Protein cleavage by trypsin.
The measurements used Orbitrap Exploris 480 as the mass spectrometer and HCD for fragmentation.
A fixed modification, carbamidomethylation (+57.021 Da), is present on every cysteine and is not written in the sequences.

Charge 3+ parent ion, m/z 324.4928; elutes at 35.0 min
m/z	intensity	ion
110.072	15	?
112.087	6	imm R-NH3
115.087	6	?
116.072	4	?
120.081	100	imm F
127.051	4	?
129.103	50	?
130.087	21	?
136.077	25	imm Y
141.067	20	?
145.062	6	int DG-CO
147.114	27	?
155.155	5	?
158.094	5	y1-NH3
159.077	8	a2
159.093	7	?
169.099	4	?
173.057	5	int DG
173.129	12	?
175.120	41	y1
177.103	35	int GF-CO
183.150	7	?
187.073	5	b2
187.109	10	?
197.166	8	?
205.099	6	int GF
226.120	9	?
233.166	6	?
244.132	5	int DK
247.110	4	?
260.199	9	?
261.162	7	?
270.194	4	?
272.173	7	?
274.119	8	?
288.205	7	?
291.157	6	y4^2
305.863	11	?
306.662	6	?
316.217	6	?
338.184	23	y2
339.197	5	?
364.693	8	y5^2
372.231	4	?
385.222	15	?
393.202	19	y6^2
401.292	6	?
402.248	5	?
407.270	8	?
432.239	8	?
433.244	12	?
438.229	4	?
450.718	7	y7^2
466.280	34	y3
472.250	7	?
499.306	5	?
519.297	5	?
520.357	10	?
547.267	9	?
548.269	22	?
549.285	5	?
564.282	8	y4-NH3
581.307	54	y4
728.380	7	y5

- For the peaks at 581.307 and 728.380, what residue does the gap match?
  Observed 147.073, residue mass 147.068, matched to phenylalanine (F).

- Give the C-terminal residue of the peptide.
  R, that is, arginine.

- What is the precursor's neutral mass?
  Multiplying (m/z − 1.00728) by 3 gives a neutral mass of 970.457 Da.

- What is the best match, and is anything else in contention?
  1. ADGFDKYR [99%]

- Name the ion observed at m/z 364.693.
  What appears at m/z 364.693 is y5^2, namely the last 5 residues (FDKYR), charge 2+.

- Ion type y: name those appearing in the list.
  y1, y2, y3, y4, y5, y6 and y7.

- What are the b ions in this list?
  b2.